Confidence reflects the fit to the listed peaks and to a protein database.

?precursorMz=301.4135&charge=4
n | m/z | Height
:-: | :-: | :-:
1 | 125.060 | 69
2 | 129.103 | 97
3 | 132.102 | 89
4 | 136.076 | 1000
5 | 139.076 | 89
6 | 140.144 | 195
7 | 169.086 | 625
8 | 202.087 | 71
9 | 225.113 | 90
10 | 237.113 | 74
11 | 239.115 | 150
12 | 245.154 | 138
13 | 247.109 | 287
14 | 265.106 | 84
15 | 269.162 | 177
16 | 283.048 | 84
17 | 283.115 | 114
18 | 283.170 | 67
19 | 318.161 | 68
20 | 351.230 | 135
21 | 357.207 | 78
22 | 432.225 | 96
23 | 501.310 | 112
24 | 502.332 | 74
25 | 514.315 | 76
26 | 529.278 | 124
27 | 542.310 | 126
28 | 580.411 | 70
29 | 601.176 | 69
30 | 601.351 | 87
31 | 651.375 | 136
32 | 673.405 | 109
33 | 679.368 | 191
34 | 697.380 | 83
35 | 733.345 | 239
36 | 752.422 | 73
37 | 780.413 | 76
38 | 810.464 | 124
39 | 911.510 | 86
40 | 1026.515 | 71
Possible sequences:
1) QYTHKIYHL (high)
Precursor error: +0.4 ppm | Observed mass: 1201.625 Da | Order not fixed by the main ion series: Q1-Y2, K5-I6
Fragment matches: y1 at 132.102; y2 at 269.162; y3 at 432.225; y5 at 673.405; y6 at 810.464; y7 at 911.510; y8-NH3++ at 529.278; int HKIY at 542.310; immonium Y at 136.076

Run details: Species: Homo sapiens. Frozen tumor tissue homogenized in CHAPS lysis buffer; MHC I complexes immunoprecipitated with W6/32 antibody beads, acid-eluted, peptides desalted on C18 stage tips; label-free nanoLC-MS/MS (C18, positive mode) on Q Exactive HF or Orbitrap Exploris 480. Experimental condition: material: lung tumor tissue; clinical group: non-small cell lung carcinoma; extract: MHC class I immunoprecipitation (W6/32), eluted peptides. The samples were not digested with a protease.